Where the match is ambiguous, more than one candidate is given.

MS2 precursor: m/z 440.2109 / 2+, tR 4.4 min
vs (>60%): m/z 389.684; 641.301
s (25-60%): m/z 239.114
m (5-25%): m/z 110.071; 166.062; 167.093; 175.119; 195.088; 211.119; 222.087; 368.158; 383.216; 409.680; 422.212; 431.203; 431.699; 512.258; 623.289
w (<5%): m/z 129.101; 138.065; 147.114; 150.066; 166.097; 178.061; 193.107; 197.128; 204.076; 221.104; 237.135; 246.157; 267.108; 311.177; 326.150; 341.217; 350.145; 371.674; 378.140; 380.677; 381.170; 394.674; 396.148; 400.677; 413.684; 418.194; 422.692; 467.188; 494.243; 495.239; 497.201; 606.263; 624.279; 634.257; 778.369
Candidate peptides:
1. THEEHAR, very likely
PTMs: none; Precursor mass error: +8.8 ppm; Backbone bonds with an ion: 6 of 6; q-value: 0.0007; Measured neutral mass: 878.407 Da; Order not fixed by the main ion series: none
Peak annotations: {"175.12": "y1 +R", "246.16": "y2 +A", "383.22": "y3 +H", "512.26": "y4 +E", "641.30": "y5 +E", "389.68": "y6^2 +H", "239.11": "b2 +TH", "368.16": "b3 +E", "497.20": "b4 +E", "634.26": "b5 +H", "494.24": "y4-H2O", "623.29": "y5-H2O", "624.28": "y5-NH3", "380.68": "y6-H2O^2", "381.17": "y6-NH3^2", "221.10": "b2-H2O", "350.15": "b3-H2O", "211.12": "a2", "606.26": "a5", "431.20": "parent-H2O^2", "267.11": "int. HE", "378.14": "int. HEE-H2O", "396.15": "int. HEE", "467.19": "int. EEHA", "110.07": "immonium H"}

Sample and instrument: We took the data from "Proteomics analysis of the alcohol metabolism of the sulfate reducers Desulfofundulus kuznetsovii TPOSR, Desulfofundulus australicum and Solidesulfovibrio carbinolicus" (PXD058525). Sample details: organism: Desulfofundulus kuznetsovii; strain: TPOSR; material: cells; genotype: wild type; treatment: electron donor: butanol; dose: 5 mM; medium: sulfate basal medium with cobalt and vitamin B12; time: mid-exponential phase; setting: 55 °C. For digestion, trypsin was used. MS instrument: Orbitrap Exploris 480 | fragmentation: HCD.